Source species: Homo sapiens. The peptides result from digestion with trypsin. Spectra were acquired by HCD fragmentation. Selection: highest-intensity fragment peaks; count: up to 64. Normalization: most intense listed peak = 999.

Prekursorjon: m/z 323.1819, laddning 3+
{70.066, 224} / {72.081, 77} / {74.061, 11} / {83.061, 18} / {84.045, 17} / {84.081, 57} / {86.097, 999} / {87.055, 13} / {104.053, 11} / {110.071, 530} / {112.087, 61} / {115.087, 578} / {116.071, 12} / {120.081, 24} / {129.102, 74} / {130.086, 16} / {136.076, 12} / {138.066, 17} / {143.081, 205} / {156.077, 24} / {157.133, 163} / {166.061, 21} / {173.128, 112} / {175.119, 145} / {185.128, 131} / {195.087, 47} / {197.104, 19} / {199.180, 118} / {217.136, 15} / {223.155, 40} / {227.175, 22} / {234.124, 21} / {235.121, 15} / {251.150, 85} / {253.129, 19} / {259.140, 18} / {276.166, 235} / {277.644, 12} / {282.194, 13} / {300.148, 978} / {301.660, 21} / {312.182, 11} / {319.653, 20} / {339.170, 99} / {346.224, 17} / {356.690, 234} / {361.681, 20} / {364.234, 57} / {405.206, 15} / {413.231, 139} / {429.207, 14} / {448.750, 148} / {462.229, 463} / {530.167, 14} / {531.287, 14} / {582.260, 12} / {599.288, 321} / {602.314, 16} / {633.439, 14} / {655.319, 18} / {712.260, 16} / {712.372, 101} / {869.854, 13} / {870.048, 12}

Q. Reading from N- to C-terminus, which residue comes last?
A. Residue: arginine (R).

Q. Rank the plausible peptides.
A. AALLHGETR
Conf.: very high

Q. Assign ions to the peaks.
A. 86.097 is L/I immonium, 300.148 is y5^2, 115.087 is a2, 110.071 is H immonium, 462.229 is y4, 599.288 is y5, 276.166 is y2, 356.690 is y6^2, 143.081 is b2, 157.133 is int AL-CO, 448.750 is y8^2, 175.119 is y1, 413.231 is y7^2, 185.128 is int AL, 199.180 is int LL-CO, 712.372 is y6, 251.150 is int LH, 112.087 is R-NH3 immonium, 364.234 is int LLH, 195.087 is int HG, 223.155 is int LH-CO, 227.175 is int LL, 259.140 is y2-NH3, 84.045 is E-H2O immonium, 405.206 is y3, 582.260 is y5-NH3, 74.061 is T immonium

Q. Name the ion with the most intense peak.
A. What appears at m/z 86.097 is L/I immonium, namely the immonium ion of leucine or isoleucine.

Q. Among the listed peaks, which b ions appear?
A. b2.

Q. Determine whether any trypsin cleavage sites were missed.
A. Missed sites: 0.

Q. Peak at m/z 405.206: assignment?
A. The m/z 405.206 peak is y3, meaning the last 3 residues (ETR), charge 1+.